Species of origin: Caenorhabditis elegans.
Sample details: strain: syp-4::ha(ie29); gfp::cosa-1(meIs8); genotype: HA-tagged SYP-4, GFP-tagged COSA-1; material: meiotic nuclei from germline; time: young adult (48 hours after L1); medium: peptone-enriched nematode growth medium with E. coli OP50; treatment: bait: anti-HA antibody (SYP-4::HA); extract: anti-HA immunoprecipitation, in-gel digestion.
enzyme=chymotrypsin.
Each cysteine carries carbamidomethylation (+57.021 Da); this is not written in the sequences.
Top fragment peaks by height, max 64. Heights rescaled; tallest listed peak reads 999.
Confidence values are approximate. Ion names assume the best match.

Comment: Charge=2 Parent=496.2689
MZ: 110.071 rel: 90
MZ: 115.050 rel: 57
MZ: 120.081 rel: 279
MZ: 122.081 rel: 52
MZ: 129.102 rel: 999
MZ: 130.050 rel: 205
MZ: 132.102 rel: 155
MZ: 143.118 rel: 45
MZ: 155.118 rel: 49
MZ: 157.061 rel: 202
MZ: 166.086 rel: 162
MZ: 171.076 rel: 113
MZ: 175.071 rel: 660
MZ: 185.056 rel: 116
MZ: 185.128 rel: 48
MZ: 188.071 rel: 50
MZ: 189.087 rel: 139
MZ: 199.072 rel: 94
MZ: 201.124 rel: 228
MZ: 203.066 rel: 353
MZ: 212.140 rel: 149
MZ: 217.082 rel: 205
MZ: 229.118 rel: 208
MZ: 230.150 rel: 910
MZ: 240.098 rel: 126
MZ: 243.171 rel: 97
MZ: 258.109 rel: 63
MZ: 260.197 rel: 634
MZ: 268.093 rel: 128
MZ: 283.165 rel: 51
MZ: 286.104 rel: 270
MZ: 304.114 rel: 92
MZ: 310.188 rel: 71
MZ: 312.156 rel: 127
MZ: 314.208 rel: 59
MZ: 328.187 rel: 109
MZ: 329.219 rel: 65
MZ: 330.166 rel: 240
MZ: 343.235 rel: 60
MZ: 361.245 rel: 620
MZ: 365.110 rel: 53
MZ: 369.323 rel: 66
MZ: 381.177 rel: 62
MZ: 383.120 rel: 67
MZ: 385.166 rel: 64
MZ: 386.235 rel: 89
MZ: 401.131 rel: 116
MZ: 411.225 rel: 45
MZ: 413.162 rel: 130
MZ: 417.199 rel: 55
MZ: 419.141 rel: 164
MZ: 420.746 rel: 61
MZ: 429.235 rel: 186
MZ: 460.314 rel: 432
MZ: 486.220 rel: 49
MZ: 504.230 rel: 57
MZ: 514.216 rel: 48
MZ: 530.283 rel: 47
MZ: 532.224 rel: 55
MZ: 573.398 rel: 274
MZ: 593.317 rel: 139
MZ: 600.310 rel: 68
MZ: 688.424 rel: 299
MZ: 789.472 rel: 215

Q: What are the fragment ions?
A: y1+ +L at 132.102; y2+ +K at 260.197; y3+ +T at 361.245; y4+ +V at 460.314; y5+ +L at 573.398; y6+ +D at 688.424; y7+ +T at 789.472; b2+ +DS at 203.066; b3+ +T at 304.114; b4+ +D at 419.141; b5+ +L at 532.224; y2-NH3+ at 243.171; y3-H2O+ at 343.235; y7-H2O++ at 386.235; b2-H2O+ at 185.056; b3-H2O+ at 286.104; b4-H2O+ at 401.131; b5-H2O+ at 514.216; a2+ at 175.071; a5+ at 504.230; int. ST-H2O at 171.076; int. ST at 189.087; int. TD-H2O at 199.072; int. VT at 201.124; int. TK-H2O at 212.140; int. TD at 217.082; int. DL at 229.118; int. TK at 230.150; int. TDL-H2O at 312.156; int. LVT at 314.208; int. DLV at 328.187; int. VTK at 329.219; int. TDL at 330.166; int. STDL at 417.199; int. TDLV at 429.235

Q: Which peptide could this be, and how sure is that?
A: DSTDLVTKL
Match confidence: very high
Other possibilities: -

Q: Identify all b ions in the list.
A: b2, b3, b4 and b5.